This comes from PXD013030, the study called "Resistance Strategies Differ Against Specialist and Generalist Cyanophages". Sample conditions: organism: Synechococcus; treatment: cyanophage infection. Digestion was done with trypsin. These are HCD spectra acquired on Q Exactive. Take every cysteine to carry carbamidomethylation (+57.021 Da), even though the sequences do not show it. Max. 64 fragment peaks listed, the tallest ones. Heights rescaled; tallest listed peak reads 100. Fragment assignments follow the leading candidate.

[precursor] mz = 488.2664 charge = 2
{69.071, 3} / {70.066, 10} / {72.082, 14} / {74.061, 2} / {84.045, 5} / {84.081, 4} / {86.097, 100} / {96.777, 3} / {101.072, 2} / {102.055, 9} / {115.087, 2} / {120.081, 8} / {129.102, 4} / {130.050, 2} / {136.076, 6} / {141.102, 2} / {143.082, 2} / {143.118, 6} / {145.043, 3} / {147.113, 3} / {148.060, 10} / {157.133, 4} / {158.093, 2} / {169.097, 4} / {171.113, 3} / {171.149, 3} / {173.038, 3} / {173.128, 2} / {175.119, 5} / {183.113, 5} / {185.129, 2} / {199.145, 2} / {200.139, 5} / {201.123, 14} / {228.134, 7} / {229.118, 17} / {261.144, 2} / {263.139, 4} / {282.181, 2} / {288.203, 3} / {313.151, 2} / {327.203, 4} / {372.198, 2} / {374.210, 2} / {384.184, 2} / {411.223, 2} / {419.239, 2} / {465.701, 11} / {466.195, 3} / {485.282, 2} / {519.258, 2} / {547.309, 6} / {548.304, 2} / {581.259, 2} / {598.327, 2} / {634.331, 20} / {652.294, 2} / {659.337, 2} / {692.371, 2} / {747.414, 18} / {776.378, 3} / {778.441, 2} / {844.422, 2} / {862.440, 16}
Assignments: 70.066 [imm P], 84.045 [imm Q-NH3], 86.097 [imm L/I], 101.072 [imm Q], 120.081 [imm F], 201.123 [a2+], 229.118 [b2+], 263.139 [y2+], 372.198 [SQR internal], 374.210 [y6++], 411.223 [b4-H2O+], 419.239 [y3+], 485.282 [LSQR internal], 634.331 [y5+], 747.414 [y6+], 844.422 [y7-H2O+], 862.440 [y7+]
Sequence: IDLSQRPF (prob. 99%)
Modified residues: none
Chemical formula: C44H70N12O13
Explained intensity: 57%
Cleavages seen: 5 of 7
Observed mass: 974.518 Da
Order not fixed by the main ion series: S4-Q5, P7-F8